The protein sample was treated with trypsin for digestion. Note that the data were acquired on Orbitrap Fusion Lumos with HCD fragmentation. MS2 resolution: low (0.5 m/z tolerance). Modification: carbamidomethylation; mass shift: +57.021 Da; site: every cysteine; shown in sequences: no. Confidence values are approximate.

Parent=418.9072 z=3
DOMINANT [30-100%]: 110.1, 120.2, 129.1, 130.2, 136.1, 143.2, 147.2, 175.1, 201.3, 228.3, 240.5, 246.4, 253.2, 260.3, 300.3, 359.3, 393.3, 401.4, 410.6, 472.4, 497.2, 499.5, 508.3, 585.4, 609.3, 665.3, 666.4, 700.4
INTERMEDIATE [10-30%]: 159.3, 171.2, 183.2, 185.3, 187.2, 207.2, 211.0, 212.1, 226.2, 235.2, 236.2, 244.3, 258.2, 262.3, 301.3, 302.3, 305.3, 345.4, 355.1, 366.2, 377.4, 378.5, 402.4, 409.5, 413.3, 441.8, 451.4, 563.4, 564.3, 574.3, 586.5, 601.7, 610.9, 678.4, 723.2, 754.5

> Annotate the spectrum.
y1 147.2
b2 258.2
y2 260.3
b3-H2O 355.1
y3 359.3
p-H2O(3+) 413.3
y8(2+) 441.8
y4 472.4
y9(2+) 499.5
y10(2+) 563.4
y7 754.5

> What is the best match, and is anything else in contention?
EQDKPANLVLK
Chance of being right: 0.99

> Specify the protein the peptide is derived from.
Peptidyl-prolyl cis-trans isomerase-like 4 (Ppil4, Q9CXG3), residues 342 to 352.

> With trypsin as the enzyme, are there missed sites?
Count: 0.